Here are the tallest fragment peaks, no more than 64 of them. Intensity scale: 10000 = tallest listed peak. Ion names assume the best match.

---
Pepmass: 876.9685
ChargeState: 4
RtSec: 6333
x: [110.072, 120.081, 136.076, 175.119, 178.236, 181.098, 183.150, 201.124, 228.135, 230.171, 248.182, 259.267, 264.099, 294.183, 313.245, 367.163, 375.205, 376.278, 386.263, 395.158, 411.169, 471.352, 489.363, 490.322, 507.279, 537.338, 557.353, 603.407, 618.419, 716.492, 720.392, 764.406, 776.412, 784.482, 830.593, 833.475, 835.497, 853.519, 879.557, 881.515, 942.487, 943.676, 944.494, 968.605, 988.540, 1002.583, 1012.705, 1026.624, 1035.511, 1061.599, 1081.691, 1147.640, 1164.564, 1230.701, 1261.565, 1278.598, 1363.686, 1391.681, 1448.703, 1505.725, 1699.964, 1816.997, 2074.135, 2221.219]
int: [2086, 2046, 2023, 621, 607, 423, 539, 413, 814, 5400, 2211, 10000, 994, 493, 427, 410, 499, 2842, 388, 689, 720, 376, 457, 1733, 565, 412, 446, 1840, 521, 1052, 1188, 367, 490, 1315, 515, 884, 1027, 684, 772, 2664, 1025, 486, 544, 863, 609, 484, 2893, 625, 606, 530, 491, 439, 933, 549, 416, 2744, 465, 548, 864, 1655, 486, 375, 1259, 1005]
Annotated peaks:
175.119 → y(1) +R
2074.135 → y(15)
507.279 → b(2) +[+229.1629]-YN
720.392 → b(4) +VN
833.475 → b(5) +I
1147.640 → b(9)
110.072 → immonium H
120.081 → immonium F
136.076 → immonium Y
230.171 → cleaved tag
Peptide candidates:
1. [+229.1629]-YNVNIIGGSHFVEEEGK[+229.1629]IYN[+0.9840]IAYLFR [tentative]

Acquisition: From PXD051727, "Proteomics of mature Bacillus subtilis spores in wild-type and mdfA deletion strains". Taxonomy: Bacillus subtilis PY79. Conditions of this sample: strain: PY79; material: mature spores; extract: high pH reversed-phase peptide fraction; fraction: 6. The protease here was trypsin. The peptides were measured on Orbitrap Fusion.